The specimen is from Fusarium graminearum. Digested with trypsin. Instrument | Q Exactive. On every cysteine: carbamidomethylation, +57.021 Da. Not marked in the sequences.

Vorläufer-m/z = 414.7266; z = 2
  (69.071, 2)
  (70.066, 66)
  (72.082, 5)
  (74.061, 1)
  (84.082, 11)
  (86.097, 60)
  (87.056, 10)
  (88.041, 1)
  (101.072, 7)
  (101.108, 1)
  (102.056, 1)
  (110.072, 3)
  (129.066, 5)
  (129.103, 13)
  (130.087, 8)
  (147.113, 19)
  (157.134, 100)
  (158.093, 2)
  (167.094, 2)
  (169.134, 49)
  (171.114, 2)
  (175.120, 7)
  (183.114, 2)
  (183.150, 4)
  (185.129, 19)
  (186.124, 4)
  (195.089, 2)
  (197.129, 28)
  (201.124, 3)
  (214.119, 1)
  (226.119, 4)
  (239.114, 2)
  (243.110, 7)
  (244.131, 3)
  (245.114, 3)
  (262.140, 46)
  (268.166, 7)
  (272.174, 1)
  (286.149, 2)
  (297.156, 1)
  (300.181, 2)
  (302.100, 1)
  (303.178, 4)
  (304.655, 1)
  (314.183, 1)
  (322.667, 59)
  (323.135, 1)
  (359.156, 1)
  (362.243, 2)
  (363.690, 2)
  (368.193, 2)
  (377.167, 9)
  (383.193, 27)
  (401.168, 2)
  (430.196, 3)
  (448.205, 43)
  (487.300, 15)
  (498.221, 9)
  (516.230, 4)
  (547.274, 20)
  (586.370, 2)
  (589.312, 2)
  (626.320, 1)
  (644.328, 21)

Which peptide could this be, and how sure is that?
AIPVADDK
Est. probability: 99%

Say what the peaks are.
147.113 → y(1) +K
262.140 → y(2) +D
377.167 → y(3) +D
448.205 → y(4) +A
547.274 → y(5) +V
644.328 → y(6) +P
322.667 → y(6)(2+)
185.129 → b(2) +AI
129.103 → y(1)-H2O
130.087 → y(1)-NH3
244.131 → y(2)-H2O
245.114 → y(2)-NH3
359.156 → y(3)-H2O
430.196 → y(4)-H2O
626.320 → y(6)-H2O
157.134 → a(2)
169.134 → int. PV-CO
171.114 → int. VA
197.129 → int. PV
268.166 → int. PVA
302.100 → int. ADD
383.193 → int. PVAD
401.168 → int. VADD
498.221 → int. PVADD
70.066 → Imm-P
72.082 → Imm-V
84.082 → Imm-K-NH3
86.097 → Imm-L/I
88.041 → Imm-D
101.108 → Imm-K

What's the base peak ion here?
At m/z 157.134: a(2), corresponding to the first 2 residues (AI), charge 1+, minus CO.

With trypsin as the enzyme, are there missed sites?
No site was missed.

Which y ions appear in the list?
y1, y2, y3, y4, y5 and y6.

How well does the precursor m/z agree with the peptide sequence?
-0.3 ppm, based on a calculated m/z of 414.7267.